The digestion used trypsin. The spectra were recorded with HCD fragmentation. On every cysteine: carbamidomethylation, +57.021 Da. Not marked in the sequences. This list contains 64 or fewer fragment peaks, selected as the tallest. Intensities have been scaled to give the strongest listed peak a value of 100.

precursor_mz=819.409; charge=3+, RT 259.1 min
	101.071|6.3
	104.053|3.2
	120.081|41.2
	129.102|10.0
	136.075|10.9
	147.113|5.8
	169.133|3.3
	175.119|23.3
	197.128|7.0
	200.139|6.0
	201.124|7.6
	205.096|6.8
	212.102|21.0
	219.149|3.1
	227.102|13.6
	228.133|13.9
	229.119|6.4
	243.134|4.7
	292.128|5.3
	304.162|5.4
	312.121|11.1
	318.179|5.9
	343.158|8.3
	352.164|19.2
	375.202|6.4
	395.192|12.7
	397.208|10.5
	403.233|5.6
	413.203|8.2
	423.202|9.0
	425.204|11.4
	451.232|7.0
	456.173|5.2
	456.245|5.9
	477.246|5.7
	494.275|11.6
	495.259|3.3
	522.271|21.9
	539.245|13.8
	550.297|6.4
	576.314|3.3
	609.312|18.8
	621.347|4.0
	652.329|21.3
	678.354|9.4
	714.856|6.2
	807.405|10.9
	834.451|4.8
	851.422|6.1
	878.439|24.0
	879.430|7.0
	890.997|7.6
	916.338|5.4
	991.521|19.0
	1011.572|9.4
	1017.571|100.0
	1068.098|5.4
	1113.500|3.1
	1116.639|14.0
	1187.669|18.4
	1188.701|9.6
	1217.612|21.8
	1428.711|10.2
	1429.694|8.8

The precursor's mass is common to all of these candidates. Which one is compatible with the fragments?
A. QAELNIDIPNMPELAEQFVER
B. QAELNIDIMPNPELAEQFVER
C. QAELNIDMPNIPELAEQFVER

B
Matched fragment ions of the b and y series: 10 for A, 12 for B and 10 for C.

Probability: 0.99
Fragment matches: 101.071 -> a1 | 104.053 -> Imm-M | 120.081 -> Imm-F | 175.119 -> y1 | 304.162 -> y2 | 312.121 -> b3-NH3 | 343.158 -> internal NID | 375.202 -> internal QFV | 395.192 -> y6-H2O++ | 403.233 -> y3 | 425.204 -> b4-NH3 | 456.245 -> internal LNID | 539.245 -> b5-NH3 | 550.297 -> y4 | 609.312 -> y10++ | 652.329 -> b6-NH3 | 678.354 -> y5 | 714.856 -> y12++ | 807.405 -> y6 | 878.439 -> y7 | 991.521 -> y8 | 1217.612 -> y10 | 1428.711 -> y12